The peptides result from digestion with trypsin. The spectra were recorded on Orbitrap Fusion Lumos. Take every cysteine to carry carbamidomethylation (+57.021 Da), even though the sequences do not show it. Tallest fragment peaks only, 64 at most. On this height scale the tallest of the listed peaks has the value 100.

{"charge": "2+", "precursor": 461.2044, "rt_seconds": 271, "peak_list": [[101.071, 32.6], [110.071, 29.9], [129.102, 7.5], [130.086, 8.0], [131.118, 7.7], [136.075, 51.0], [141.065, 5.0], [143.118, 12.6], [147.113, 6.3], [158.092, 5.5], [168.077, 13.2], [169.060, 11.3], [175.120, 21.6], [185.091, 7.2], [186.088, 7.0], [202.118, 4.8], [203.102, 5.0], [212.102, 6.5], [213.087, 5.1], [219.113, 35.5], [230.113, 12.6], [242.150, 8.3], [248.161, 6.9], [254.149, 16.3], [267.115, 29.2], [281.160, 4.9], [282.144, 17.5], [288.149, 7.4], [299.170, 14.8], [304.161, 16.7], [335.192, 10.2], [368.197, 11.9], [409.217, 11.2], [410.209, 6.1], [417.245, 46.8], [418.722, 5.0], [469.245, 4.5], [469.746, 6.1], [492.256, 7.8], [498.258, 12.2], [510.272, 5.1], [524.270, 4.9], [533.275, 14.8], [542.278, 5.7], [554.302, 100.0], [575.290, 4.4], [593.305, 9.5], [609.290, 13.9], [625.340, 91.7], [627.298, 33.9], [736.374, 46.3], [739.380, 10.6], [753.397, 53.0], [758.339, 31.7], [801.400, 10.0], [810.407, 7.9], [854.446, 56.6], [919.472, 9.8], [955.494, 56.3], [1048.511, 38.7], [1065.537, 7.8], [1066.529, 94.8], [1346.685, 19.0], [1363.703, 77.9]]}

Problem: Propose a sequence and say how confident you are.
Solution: YMEYSTK - 0.99

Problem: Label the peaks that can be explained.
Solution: 129.10 = y_1-H2O, 130.09 = y_1-NH3, 136.08 = immonium Y, 147.11 = y_1, 248.16 = y_2, 267.12 = a_2, 335.19 = y_3, 498.26 = y_4, 609.29 = y_5-H2O, 627.30 = y_5, 758.34 = y_6

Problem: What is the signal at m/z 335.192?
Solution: m/z 335.192 = y_3; the last 3 residues (STK), charge 1+.

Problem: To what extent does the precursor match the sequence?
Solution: Calc. m/z 461.2048, error -0.8 ppm.

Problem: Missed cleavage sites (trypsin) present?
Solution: It has none.